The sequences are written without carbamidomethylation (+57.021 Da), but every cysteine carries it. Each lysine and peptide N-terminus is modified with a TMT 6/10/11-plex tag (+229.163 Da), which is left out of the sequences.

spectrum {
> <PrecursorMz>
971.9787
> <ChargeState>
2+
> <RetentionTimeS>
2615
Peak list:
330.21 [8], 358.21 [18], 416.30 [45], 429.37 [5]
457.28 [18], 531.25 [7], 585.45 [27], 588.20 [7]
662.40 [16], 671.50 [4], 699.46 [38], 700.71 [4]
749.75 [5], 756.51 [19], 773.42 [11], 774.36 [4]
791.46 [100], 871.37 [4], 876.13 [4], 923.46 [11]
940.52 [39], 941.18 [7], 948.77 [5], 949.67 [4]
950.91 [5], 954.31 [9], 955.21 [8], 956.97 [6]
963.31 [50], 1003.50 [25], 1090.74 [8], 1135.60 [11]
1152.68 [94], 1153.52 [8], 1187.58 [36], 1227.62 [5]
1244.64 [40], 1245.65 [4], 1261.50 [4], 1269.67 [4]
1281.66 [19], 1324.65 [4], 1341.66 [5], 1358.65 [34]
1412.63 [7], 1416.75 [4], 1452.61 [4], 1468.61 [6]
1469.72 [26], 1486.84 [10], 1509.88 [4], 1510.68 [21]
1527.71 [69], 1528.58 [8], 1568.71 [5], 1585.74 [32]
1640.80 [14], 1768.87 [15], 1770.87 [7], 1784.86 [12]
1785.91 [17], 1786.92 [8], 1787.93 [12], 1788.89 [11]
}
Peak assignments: y3 +IQR = 416.30 | y4 +D = 531.25 | y5 +M = 662.40 | y6 +E = 791.46 | y8 +PD = 1003.50 | y10 +PS = 1187.58 | y11 +G = 1244.64 | y12 +N = 1358.65 | y13 +Q = 1486.84 | y14 +V = 1585.74 | b1 +Q = 358.21 | b2 +V = 457.28 | b3 +Q = 585.45 | b4 +N = 699.46 | b5 +G = 756.51 | b7 +PS = 940.52 | b9 +PD = 1152.68 | b10 +E = 1281.66 | b11 +M = 1412.63 | b12 +D = 1527.71 | b13 +I = 1640.80 | b14 +Q = 1768.87 | y6-H2O = 773.42 | y11-NH3 = 1227.62 | y12-NH3 = 1341.66 | y13-H2O = 1468.61 | y13-NH3 = 1469.72 | y14-NH3 = 1568.71 | b7-NH3 = 923.46 | b9-NH3 = 1135.60 | b12-NH3 = 1510.68 | a1 = 330.21 | a2 = 429.37 | a4 = 671.50 | prec-H2O^2+ = 963.31 | b9 13C = 1153.52 | y11 13C = 1245.65 | b12 13C = 1528.58
Top hit: QVQNGPSPDEMDIQR (very strong, 99%)
Mods: only the fixed ones
Elemental formula: C77[13C]4H132N23[15N]O29S
Mass error: +0.6 ppm
Share of listed intensity explained: 84%
Protein: Ena/VASP-like protein (EVL, Q9UI08)
Protein positions: 124-138
Taxon: Homo sapiens
Residues whose order the peaks leave open: P6-S7, P8-D9

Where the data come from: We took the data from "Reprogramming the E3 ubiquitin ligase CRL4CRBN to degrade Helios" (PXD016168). The sample material stems from Homo sapiens. Sample conditions: run type: fraction series; strain: Jurkat; material: cells; health: T-cell acute lymphoblastic leukemia cell line; time: 4 hours; tmt channels: vehicle (DMSO) x3, ALV1 1 µM, ALV2 1 µM; fraction: 16. The proteins underwent trypsin digestion. MS/MS on Orbitrap Fusion Lumos, fragmentation by CID. MS2 resolution: low (0.5 m/z tolerance).